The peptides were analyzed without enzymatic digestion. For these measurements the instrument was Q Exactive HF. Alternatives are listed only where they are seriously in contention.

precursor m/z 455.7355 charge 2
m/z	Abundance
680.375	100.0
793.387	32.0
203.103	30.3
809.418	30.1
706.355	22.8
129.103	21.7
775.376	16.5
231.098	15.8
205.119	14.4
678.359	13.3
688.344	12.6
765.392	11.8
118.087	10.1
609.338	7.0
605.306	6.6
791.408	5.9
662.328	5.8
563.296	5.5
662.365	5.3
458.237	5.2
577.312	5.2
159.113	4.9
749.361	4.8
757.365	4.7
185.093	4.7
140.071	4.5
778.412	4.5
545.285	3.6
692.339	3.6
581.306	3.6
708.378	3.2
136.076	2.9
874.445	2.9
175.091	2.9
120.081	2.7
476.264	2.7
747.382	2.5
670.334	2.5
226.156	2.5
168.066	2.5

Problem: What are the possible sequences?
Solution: TEARFTSV [very high, 99%]

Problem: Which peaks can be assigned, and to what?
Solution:
ion	m/z
y1	118.087
imm(F)	120.081
a2	203.103
y2	205.119
b2	231.098
b4	458.237
int(ARFT)	476.264
a5	577.312
b5	605.306
y5	609.338
y6-H2O	662.365
a6	678.359
y6	680.375
b6-H2O	688.344
b6	706.355
a7	765.392
b7-H2O	775.376
y7-H2O	791.408
b7	793.387
y7	809.418

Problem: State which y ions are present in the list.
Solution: y1, y2, y5, y6 and y7.